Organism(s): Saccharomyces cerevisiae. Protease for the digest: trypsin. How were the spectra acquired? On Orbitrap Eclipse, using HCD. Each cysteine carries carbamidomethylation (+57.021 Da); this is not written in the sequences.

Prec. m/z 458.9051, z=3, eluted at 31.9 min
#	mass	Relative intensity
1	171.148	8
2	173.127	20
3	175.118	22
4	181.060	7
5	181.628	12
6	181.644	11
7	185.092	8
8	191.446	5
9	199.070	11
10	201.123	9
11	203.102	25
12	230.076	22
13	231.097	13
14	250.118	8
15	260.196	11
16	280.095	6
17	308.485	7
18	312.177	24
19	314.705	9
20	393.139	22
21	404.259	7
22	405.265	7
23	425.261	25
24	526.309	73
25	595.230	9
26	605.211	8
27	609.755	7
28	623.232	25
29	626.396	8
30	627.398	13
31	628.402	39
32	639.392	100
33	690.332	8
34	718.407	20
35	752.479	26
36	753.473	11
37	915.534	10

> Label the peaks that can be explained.
175.118 [y1]; 312.177 [y2]; 425.261 [y3]; 526.309 [y4]; 639.392 [y5]; 752.479 [y6]; 915.534 [y7]; 231.097 [b2]; 623.232 [b5]; 203.102 [a2]; 595.230 [a5]; 230.076 [internal DN]; 393.139 [internal DNY]

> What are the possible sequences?
  TEDNYILTLHR: confident, 99%

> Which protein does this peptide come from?
Sterol esterase TGL1 (TGL1, P34163), residues 84 to 94.

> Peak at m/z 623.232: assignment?
The annotation at m/z 623.232 is b5, which stands for the first 5 residues (TEDNY), charge 1+.

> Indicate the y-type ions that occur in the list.
y1, y2, y3, y4, y5, y6 and y7.

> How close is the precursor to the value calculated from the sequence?
The m/z calculates to 458.9053, so the error is -0.3 ppm.